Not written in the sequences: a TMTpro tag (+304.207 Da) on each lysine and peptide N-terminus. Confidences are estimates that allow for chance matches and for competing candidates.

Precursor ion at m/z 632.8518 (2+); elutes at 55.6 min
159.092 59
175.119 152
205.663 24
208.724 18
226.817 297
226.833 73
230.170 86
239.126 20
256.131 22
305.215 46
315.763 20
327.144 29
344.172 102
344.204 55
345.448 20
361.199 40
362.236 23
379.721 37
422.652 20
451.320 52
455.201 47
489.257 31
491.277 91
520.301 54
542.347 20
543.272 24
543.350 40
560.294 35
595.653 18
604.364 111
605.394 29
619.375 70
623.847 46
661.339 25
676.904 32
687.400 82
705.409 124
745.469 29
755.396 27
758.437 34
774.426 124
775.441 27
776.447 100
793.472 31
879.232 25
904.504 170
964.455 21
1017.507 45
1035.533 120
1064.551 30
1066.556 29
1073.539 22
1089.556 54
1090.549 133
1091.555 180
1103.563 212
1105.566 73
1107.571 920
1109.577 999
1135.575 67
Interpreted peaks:
mz,ion
175.119,y1
361.199,y2
489.257,y3
560.294,y4
661.339,y5
774.426,y6
362.236,b1
491.277,b2
604.364,b3
705.409,b4
776.447,b5
904.504,b6
344.172,y2-NH3
543.272,y4-NH3
687.400,b4-H2O
758.437,b5-H2O
623.847,precursor-H2O++
159.092,imm. W
305.215,whole tag
Interpretation: GELTAQWR
Conf.: almost certain, 99%
PTMs: only the fixed ones; Elemental formula: C50[13C]7H90N14[15N]2O16; Theoretical neutral mass: 1263.6896 Da; Explained intensity: 26%; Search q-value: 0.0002; Measured neutral mass: 1263.689 Da

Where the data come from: Digestion was done with trypsin. Data acquired on Orbitrap Fusion Lumos.